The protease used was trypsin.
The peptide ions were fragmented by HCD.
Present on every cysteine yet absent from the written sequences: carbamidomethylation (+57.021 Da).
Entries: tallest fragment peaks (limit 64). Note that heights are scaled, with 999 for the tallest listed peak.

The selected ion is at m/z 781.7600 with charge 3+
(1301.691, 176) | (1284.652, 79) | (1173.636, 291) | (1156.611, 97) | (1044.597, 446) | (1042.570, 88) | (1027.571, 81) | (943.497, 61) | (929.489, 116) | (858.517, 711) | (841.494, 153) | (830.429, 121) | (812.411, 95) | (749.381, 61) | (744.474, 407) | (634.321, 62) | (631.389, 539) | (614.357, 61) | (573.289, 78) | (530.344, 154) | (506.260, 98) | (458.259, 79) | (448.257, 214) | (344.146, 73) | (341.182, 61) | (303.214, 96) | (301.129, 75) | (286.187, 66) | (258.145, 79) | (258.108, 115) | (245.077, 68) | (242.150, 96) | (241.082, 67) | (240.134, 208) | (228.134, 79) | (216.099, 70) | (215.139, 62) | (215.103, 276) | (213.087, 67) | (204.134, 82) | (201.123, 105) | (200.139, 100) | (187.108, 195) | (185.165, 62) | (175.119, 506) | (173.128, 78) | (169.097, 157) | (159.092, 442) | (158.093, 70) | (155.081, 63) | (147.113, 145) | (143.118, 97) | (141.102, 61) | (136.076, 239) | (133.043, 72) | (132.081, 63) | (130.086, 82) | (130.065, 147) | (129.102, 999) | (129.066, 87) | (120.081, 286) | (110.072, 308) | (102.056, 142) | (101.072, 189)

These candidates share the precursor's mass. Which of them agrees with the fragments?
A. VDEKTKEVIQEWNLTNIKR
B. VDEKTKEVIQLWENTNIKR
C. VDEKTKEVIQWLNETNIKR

(A)
Ion matches (b and y): 15 for A, 12 for B and 12 for C.

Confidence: 0.99
Peak labels:
101.072	imm(Q)
102.056	imm(E)
158.093	y1-NH3
159.092	imm(W)
175.119	y1
187.108	a2
200.139	y3-NH3^2+
215.103	b2
215.139	internal LT
216.099	internal TN
228.134	internal NL
240.134	internal EK-H2O
242.150	internal IQ
245.077	internal DE
258.108	internal QE
258.145	internal EK
286.187	y2-NH3
301.129	internal WN
303.214	y2
344.146	b3
458.259	internal TKEV
530.344	y4
573.289	b5
614.357	y5-NH3
631.389	y5
744.474	y6
812.411	b7-H2O
830.429	b7
841.494	y7-NH3
858.517	y7
929.489	b8
1027.571	y8-NH3
1042.570	b9
1044.597	y8
1156.611	y9-NH3
1173.636	y9
1301.691	y10